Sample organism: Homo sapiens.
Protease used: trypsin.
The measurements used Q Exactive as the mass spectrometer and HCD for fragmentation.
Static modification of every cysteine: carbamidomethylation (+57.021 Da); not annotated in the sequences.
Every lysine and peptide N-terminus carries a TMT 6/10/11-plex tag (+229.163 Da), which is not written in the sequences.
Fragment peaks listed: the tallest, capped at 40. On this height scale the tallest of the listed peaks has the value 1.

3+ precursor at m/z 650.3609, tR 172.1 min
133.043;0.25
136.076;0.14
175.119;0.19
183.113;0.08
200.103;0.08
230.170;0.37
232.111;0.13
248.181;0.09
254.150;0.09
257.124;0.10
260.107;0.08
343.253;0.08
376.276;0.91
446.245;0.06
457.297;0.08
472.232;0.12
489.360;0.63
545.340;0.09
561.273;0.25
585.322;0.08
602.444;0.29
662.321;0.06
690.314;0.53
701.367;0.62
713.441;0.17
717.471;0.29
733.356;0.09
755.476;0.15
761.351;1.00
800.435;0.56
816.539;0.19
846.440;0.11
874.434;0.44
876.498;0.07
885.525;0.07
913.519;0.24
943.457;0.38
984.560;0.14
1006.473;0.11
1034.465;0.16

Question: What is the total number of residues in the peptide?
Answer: It contains 13 residues.

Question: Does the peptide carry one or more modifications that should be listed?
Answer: The answer is no.

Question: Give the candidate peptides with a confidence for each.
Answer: SEDEALCVVDLLK - 99%

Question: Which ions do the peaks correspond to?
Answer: 761.351 [b5], 376.276 [y1], 489.360 [y2], 690.314 [b4], 874.434 [b6], 230.170 [whole tag], 717.471 [y4], 602.444 [y3], 133.043 [immonium C(cam)], 561.273 [b3], 816.539 [y5], 1034.465 [b7], 232.111 [int. CV-CO], 1006.473 [a7], 846.440 [a6], 733.356 [a5], 260.107 [int. CV], 446.245 [b2], 662.321 [a4]